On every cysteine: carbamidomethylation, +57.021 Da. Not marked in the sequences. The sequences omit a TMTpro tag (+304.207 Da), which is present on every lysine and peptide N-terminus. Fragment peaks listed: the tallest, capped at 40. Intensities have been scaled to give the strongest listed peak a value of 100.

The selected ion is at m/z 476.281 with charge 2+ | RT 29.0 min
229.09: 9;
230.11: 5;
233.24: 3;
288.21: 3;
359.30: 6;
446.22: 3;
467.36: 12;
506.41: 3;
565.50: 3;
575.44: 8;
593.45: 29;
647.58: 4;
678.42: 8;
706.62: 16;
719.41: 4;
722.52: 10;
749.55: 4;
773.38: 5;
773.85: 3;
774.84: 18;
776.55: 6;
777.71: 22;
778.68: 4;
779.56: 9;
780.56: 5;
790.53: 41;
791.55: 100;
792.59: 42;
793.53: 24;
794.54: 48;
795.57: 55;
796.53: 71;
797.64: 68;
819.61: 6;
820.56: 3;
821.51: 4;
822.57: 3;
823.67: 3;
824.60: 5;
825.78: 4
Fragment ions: 593.45 = b4; 777.71 = b6; 706.62 = b5; 467.36 = prec-H2O^2+; 575.44 = b4-H2O; 359.30 = y3; 778.68 = b6 13C; 749.55 = a6; 506.41 = b3; 565.50 = a4
Top candidate: GGSSLAR
Confidence in the match: fairly high, 90%
Formula: C33[13C]7H71N11[15N]2O13
Calculated mass: 950.5470 Da
Explained intensity: 16%
Bond coverage: 4 of 6
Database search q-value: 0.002
From protein: H1.10 linker histone (H1f10, A0A991ENW0)
Protein positions: 113-119
Taxon: Mus musculus
Precursor neutral mass: 950.547 Da
Order taken from the database: G1-S3

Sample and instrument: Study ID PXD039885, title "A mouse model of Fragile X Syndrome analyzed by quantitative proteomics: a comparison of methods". The analysed material came from Mus musculus. Cryopulverized cerebellum lysed by sonication, DTT/CAA, SP3 cleanup and on-bead Trypsin/LysC digestion; TMTpro labeling and high pH reverse phase fractionation; EASY-nLC 1200, 50 cm EASY-Spray column, Orbitrap Eclipse with MS2, SPS-MS3 or RTS-MS3 acquisition. Sample details: material: cerebellum; tmt mix: wild type and Fmr1 knockout. Cleaved with trypsin. Instrument used: Orbitrap Eclipse. Fragmentation used: HCD. MS2 resolution: low (0.5 m/z tolerance).